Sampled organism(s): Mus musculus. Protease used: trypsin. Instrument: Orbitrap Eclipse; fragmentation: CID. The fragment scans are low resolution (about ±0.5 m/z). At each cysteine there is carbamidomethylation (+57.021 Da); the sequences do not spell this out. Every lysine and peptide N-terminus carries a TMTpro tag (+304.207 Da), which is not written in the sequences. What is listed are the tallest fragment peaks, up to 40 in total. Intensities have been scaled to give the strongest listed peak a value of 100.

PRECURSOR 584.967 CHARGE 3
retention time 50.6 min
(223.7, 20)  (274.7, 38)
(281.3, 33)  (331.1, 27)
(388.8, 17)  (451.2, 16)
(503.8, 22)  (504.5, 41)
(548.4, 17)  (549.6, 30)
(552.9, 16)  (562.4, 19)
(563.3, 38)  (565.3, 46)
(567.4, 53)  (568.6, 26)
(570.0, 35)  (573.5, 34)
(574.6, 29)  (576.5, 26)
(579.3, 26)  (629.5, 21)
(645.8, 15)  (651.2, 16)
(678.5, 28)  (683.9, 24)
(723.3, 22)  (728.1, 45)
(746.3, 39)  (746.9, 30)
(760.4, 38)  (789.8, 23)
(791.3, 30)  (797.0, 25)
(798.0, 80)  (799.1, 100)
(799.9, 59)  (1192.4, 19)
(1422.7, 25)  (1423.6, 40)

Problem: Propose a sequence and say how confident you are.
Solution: IGGVDMVTDDDRR
Confidence in the match: secure

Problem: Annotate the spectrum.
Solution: 223.7 (y3(2+)), 281.3 (y4(2+)), 331.1 (y2), 504.5 (y8(2+)), 552.9 (y9-H2O(2+)), 579.3 (precursor-H2O(3+)), 645.8 (b10-H2O(2+) or b10-NH3(2+)), 746.3 (b5), 789.8 (b12(2+)), 1192.4 (b9), 1422.7 (b11)

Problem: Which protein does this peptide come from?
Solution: Fatty acid synthase (Fasn, P19096), residues 27 to 39.

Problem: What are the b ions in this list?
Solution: b5, b9, b11 and b12.

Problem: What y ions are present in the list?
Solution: y2, y3, y4 and y8.

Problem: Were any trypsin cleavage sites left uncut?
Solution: n = 1; after R12.